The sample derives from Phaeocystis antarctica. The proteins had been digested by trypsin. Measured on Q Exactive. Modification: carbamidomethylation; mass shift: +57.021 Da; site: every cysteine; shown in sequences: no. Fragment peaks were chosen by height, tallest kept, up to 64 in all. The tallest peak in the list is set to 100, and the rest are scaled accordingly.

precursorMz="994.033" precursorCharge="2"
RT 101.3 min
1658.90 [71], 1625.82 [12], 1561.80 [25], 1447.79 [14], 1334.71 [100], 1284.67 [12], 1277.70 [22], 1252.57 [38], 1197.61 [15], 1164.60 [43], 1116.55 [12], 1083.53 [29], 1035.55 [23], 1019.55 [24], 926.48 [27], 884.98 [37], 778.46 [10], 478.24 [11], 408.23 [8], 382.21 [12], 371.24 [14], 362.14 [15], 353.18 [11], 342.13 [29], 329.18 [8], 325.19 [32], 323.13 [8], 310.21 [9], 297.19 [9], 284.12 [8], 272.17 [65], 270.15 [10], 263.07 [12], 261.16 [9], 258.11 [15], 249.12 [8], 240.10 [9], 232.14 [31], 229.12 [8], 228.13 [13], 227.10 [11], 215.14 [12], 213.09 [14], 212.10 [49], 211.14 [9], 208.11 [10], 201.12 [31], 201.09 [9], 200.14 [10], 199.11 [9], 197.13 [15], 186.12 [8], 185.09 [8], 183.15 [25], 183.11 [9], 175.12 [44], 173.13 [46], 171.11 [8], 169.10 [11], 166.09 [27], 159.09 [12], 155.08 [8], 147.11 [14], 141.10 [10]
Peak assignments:
y(11) 1334.71
y(14) 1658.90
y(2) 272.17
internal PN 212.10
a(2) 173.13
y(1) 175.12
y(9) 1164.60
y(15)-H2O++ 884.98
internal VQP 325.19
b(2) 201.12
y(8) 1035.55
y(10) 1277.70
internal VP 197.13
internal EQ 258.11
y(12) 1447.79
y(3) 371.24
internal VQ 228.13
internal PNIG 382.21
y(6) 778.46
internal VQ-CO 200.14
internal LVP 310.21
internal EQ-H2O 240.10
b(2)-H2O 183.11
internal FL 261.16
b(3) 329.18
internal IG 171.11
b(4)-H2O 408.23
Top hit: TVQPNIGLEQEFFLVPR (prob. 0.90)
Modifications: none; Chemical formula: C92H143N23O26; Bonds covered: 11 of 16; Source protein: GS catalytic domain-containing protein (PANT1444_LOCUS1735, A0A7S0DYV9); Protein positions: 218-234; Organism: Phaeocystis antarctica